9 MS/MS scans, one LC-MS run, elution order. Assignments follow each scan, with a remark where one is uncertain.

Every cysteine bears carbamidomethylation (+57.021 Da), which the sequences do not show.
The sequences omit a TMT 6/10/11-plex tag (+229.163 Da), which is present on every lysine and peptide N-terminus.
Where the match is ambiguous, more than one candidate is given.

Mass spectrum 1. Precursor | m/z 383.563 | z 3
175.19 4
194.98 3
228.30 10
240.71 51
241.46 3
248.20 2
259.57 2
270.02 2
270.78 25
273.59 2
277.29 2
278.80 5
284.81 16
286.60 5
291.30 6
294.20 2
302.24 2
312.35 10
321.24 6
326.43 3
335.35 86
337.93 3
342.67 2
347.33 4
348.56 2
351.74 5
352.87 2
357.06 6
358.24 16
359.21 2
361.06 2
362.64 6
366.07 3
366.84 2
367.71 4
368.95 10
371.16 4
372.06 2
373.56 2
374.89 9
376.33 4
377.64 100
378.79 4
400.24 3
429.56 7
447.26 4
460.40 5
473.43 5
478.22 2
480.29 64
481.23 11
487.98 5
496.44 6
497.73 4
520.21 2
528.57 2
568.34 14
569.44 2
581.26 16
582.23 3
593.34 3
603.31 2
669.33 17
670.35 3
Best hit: QPLTPAHR, 0.85
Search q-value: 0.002
Residues the ladder does not order: P5-A6
Labelled peaks:
175.19 → y1
228.30 → b2²⁺
240.71 → y4²⁺
284.81 → b3²⁺
291.30 → y5²⁺
294.20 → y2-H2O
312.35 → y2
335.35 → b4²⁺
358.24 → b1
359.21 → b1 M+1
374.89 → b5-H2O²⁺
377.64 → parent-H2O³⁺
480.29 → y4
481.23 → y4 M+1
568.34 → b3
569.44 → b3 M+1
581.26 → y5
582.23 → y5 M+1
669.33 → b4
670.35 → b4 M+1

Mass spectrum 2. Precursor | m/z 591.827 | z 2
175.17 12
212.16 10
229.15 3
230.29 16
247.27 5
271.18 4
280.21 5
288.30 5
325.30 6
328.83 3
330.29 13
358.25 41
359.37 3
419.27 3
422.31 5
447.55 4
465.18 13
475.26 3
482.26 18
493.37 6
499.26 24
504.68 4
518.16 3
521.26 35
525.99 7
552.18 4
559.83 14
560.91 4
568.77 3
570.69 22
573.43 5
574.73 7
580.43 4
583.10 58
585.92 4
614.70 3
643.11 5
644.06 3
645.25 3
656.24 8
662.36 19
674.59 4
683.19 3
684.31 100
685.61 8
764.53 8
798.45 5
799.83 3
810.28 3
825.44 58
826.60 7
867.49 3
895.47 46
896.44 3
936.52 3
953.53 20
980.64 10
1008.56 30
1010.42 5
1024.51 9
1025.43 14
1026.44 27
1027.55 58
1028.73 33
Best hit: QYYPNIR, 0.80
Labelled peaks:
175.17 → y1
271.18 → y2-NH3
288.30 → y2
330.29 → a1
358.25 → b1
359.37 → b1 M+1
482.26 → y4-NH3
493.37 → a2
499.26 → y4
521.26 → b2
583.10 → parent-H2O²⁺
662.36 → y5
684.31 → b3
825.44 → y6
826.60 → y6 M+1
867.49 → a5
895.47 → b5
896.44 → b5 M+1
1008.56 → b6

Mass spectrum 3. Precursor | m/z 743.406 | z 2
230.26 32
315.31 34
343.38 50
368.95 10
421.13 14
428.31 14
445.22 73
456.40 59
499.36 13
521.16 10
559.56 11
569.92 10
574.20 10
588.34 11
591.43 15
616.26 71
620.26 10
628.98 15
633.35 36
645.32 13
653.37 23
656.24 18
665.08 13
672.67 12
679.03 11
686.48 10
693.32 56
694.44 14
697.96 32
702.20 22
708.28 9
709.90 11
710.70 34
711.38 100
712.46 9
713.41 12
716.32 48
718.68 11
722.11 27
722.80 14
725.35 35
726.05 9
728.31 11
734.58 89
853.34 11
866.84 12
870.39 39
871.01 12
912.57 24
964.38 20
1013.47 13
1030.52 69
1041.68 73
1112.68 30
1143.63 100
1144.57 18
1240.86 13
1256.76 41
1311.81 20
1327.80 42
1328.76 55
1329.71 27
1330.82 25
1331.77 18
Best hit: LLCQPAEAQAR, 0.98
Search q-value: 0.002
Residues the ladder does not order: Q4-P5
Labelled peaks:
315.31 → a1
343.38 → b1
428.31 → a2 or y4-NH3
445.22 → y4
456.40 → b2
574.20 → y5
588.34 → a3
616.26 → b3
645.32 → y6
734.58 → parent-H2O²⁺
870.39 → y8
912.57 → b6
1030.52 → y9
1041.68 → b7
1112.68 → b8
1143.63 → y10
1144.57 → y10 M+1
1240.86 → b9
1311.81 → b10

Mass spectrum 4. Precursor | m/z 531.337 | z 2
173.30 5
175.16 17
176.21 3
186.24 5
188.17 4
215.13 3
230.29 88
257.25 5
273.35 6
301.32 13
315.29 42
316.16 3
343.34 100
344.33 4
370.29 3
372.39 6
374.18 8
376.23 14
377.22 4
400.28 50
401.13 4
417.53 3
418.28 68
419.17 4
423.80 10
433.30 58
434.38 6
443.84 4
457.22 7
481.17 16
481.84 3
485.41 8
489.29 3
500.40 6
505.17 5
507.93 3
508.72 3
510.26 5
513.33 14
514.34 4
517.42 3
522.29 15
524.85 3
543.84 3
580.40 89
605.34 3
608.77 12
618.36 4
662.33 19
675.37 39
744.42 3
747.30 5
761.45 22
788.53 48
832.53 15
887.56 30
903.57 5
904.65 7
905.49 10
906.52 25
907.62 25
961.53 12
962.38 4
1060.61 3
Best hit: AVGAFLVR, 0.90
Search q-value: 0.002
Residues the ladder does not order: A4-F5
Labelled peaks:
175.16 → y1
257.25 → y2-NH3
273.35 → a1
301.32 → b1
370.29 → y3-NH3
400.28 → b2
401.13 → b2 M+1
457.22 → b3
510.26 → b4-H2O
522.29 → parent-H2O²⁺
605.34 → y5
662.33 → y6
675.37 → b5
744.42 → y7-NH3
761.45 → y7
788.53 → b6
887.56 → b7

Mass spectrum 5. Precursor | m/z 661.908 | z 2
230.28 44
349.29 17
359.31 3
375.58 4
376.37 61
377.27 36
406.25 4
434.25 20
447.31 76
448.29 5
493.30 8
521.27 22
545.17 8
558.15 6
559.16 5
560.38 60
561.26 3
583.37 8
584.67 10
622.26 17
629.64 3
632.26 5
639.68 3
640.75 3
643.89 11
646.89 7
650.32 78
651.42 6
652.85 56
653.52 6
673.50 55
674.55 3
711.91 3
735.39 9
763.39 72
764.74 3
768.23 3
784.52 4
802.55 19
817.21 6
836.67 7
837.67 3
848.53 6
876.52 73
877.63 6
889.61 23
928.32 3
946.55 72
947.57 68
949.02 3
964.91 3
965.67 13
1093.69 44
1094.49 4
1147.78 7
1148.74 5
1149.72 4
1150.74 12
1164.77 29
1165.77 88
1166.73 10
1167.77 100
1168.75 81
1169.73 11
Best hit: YQELLAK, 0.80
Labelled peaks:
359.31 → y1-NH3
376.37 → y1
447.31 → y2
448.29 → y2 M+1
493.30 → a2
521.27 → b2
560.38 → y3
561.26 → y3 M+1
622.26 → a3
632.26 → b3-H2O
650.32 → b3
651.42 → b3 M+1
652.85 → parent-H2O²⁺
673.50 → y4
674.55 → y4 M+1
735.39 → a4
763.39 → b4
784.52 → y5-H2O
802.55 → y5
848.53 → a5
876.52 → b5
877.63 → b5 M+1

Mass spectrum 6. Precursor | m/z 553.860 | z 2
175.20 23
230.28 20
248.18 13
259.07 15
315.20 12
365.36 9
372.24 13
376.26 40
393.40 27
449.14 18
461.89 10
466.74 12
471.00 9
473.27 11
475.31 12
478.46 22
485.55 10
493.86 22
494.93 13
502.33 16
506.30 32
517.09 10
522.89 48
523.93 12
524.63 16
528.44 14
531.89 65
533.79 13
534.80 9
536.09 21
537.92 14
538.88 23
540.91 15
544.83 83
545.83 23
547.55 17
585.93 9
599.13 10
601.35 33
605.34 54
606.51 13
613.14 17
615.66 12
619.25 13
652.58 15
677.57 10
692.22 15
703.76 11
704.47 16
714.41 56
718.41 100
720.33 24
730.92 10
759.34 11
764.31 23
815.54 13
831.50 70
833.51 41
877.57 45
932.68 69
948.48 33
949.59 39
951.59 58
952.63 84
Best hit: YLVLLTR, 0.90
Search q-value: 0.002
Residues the ladder does not order: none
Labelled peaks:
175.20 → y1
259.07 → y2-NH3
502.33 → y4
506.30 → b2
544.83 → parent-H2O²⁺
601.35 → y5
605.34 → b3
606.51 → b3 M+1
714.41 → y6
718.41 → b4
831.50 → b5
932.68 → b6

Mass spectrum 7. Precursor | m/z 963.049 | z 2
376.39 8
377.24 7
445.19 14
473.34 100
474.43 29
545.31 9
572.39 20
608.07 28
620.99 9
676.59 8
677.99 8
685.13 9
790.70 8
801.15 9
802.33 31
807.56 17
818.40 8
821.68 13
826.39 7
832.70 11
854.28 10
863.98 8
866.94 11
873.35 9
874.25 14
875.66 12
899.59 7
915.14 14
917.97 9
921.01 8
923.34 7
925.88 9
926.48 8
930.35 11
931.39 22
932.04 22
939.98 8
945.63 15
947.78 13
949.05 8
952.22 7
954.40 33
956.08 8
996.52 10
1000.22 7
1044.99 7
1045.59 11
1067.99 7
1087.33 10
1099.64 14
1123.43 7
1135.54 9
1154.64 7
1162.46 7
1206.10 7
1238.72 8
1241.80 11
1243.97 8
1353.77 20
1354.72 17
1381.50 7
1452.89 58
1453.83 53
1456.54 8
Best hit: DVWGGEGGGPVLVPK, 0.95
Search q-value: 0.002
Residues the ladder does not order: D1-G4, G5-E6, G8-L12
Labelled peaks:
376.39 → y1
473.34 → y2
474.43 → y2 M+1
572.39 → y3
873.35 → b6
930.35 → b7
954.40 → parent-H2O²⁺
1123.43 → b10-H2O
1238.72 → y11
1353.77 → b12
1354.72 → b12 M+1
1452.89 → b13
1453.83 → b13 M+1

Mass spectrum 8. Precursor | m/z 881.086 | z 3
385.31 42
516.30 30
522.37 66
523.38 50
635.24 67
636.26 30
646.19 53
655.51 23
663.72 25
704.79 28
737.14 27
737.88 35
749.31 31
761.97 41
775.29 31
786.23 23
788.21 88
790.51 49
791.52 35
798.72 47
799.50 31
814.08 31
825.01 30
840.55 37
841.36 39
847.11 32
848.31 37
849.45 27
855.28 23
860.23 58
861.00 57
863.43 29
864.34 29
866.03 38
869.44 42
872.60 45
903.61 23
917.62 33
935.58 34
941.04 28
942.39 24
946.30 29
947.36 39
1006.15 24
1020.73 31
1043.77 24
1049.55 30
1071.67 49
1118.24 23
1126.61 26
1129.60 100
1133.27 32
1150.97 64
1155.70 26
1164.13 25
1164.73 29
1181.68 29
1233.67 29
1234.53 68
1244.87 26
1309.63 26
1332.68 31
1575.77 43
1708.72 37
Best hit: SEAEDGQDGDVEMDWLIHPLR, 0.99
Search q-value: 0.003
Residues the ladder does not order: S1-E4, G6-Q7, D8-G9, E12-M13, D14-W15, P19-L20
Labelled peaks:
385.31 → y3
522.37 → y4
635.24 → y5
636.26 → y5 M+1
646.19 → b4
655.51 → y10²⁺
704.79 → y11²⁺
848.31 → y14²⁺
903.61 → y15-H2O²⁺
941.04 → y16²⁺
946.30 → b7
947.36 → b15²⁺
1049.55 → y8
1118.24 → b9
1233.67 → b10
1234.53 → b20²⁺
1309.63 → y10
1332.68 → b11

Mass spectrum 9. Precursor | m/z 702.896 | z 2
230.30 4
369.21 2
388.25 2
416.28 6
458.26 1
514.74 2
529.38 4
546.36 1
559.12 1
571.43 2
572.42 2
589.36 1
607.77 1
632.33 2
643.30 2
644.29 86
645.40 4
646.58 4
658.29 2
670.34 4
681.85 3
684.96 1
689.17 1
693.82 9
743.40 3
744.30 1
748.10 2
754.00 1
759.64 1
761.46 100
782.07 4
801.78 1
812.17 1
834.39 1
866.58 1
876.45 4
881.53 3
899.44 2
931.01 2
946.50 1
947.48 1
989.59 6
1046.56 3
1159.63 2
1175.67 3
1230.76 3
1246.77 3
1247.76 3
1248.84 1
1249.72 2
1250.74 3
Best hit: WLDPASFLAR, 0.99
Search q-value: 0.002
Residues the ladder does not order: P4-F7
Labelled peaks:
416.28 → b1
529.38 → b2
644.29 → b3
645.40 → b3 M+1
693.82 → parent-H2O²⁺
743.40 → y7-H2O
744.30 → y7-H2O M+1
761.46 → y7
876.45 → y8
881.53 → b6-H2O
989.59 → y9
1046.56 → b7
1159.63 → b8
1230.76 → b9

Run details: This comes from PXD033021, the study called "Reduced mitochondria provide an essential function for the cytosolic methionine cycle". Sample species: Paratrimastix pyriformis. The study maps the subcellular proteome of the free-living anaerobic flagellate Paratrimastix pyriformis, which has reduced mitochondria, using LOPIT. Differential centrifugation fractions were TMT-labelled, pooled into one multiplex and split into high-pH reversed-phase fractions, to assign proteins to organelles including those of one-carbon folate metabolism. Conditions of this sample: material: cells; tmt channels: differential centrifugation subcellular fractions (LOPIT). The protease here was trypsin. Mass spectrometer: Orbitrap Fusion. Fragmentation method: CID. Low-resolution MS/MS; allow 0.5 m/z on fragment masses.